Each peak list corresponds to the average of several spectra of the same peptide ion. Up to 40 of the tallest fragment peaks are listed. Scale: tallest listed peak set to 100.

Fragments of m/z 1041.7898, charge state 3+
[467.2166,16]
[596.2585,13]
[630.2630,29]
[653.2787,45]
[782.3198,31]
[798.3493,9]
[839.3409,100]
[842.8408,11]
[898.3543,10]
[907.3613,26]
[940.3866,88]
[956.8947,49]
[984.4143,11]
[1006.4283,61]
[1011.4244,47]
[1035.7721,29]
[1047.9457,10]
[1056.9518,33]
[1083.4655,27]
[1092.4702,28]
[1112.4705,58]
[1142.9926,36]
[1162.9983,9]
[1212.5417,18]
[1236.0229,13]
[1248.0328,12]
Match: KDEEQPAGEYGYSETEVVTATGEGEYER
Est. probability: 0.99
Other contenders: none
Theoretical neutral mass: 3122.3476 Da; Stretches of unproven order: K1-Q5, P6-A7, G8-E9, Y10-T15, Y26-R28
Fragment assignments: 467.2166: y3, 596.2585: y4, 630.2630: b5, 653.2787: y5, 782.3198: y6, 798.3493: b7, 839.3409: y7, 842.8408: b15^2, 898.3543: b16-H2O^2, 907.3613: b16^2, 940.3866: y8, 956.8947: b17^2, 984.4143: b9, 1006.4283: b18^2, 1011.4244: y9, 1035.7721: precursor-H2O^3, 1047.9457: b19-H2O^2, 1056.9518: b19^2, 1083.4655: b20-H2O^2, 1092.4702: b20^2, 1112.4705: y10, 1142.9926: b21^2, 1162.9983: b22-NH3^2, 1236.0229: b23^2

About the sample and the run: The sample was prepared from Zea mays. Fragmentation mode: CID.